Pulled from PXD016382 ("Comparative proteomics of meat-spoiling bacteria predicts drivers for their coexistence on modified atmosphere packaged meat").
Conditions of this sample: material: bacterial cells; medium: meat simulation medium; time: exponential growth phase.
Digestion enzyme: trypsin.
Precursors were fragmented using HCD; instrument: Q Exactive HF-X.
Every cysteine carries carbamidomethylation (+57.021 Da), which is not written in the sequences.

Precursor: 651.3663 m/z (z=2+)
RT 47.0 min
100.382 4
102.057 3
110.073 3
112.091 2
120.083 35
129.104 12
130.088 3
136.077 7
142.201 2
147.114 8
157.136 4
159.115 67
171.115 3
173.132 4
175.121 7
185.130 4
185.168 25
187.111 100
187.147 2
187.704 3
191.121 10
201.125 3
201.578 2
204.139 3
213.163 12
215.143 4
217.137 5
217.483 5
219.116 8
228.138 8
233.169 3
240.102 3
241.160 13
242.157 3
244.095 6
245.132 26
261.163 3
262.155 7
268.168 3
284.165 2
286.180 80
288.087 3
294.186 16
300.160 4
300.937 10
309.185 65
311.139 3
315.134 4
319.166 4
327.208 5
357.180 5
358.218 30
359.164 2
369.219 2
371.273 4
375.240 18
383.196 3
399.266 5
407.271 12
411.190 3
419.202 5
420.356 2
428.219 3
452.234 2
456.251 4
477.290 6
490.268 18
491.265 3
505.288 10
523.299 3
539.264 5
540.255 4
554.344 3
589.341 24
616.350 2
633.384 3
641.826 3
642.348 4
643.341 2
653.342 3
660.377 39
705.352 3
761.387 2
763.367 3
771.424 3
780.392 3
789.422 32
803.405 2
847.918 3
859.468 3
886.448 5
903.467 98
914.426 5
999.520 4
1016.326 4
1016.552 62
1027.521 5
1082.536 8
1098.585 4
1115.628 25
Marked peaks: 175.12 y1, 262.16 y2, 375.24 y3, 490.27 y4, 589.34 y5, 660.38 y6, 789.42 y7, 903.47 y8, 452.23 y8^2, 1016.55 y9, 1115.63 y10, 187.11 b2, 286.18 b3, 399.27 b4, 999.52 y9-NH3, 1098.59 y10-NH3, 268.17 b3-H2O, 159.12 a2, 371.27 a4, 171.12 AV internal, 173.13 LS-CO internal, 185.17 VI-CO internal, 201.13 LS internal, 213.16 VI internal, 228.14 IN internal, 244.10 NE internal, 300.16 EAV internal, 315.13 NEA internal, 327.21 VIN internal, 357.18 INE internal, 428.22 INEA internal, 456.25 VINE internal, 102.06 immonium E
Peptide call: SVVINEAVDLSR
Posterior probability: 99%
Molecular formula: C55H96N16O20 | Precursor error: +14.9 ppm | Share of listed intensity explained: 61% | Bond coverage: 10 of 11 | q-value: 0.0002 | From protein: Transcription antitermination protein NusB (nusB, A0A1D2K6T1) | Residues: 94-105 | Observed mass: 1300.718 Da